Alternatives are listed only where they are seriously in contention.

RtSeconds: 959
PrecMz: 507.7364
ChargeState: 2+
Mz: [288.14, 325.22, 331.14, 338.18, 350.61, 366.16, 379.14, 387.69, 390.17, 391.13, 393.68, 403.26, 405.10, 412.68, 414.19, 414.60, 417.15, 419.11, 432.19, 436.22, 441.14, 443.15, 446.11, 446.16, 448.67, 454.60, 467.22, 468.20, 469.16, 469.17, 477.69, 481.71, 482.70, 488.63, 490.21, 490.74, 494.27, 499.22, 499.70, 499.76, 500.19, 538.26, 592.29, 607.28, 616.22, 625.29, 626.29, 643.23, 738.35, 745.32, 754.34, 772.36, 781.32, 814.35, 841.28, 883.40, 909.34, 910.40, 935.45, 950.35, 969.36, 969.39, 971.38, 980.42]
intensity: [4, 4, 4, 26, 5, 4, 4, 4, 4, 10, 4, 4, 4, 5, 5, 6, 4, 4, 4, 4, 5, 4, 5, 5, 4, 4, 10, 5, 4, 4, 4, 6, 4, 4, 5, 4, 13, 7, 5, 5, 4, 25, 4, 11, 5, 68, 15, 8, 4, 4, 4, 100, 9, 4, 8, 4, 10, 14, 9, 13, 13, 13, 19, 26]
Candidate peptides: {"NQFSAEYR": "confident"}
Chemical formula: C44H63N13O15 | Precursor mass error: +1.6 ppm | Cleavages seen: 5 of 7 | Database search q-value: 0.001 | From protein: TonB-dependent receptor (CCNA_00210, A0A0H3C4Q2) | Observed mass: 1013.458 Da | Cleavage: one end was not made by the enzyme | Stretches of unproven order: N1-Q2, Y7-R8
Marked peaks: 338.18 -> y2 | 390.17 -> b3 | 467.22 -> y3 | 499.22 -> prec-NH3++ | 538.26 -> y4 | 607.28 -> y5-H2O | 625.29 -> y5 | 754.34 -> y6-H2O | 772.36 -> y6 | 883.40 -> y7-NH3

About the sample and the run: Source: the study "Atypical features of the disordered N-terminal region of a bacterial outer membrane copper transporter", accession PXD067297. The biological source of the sample is Caulobacter vibrioides NA1000. The sample: strain: NA1000; medium: PYE. Protease for the digest: trypsin. Spectrometer: timsTOF Pro.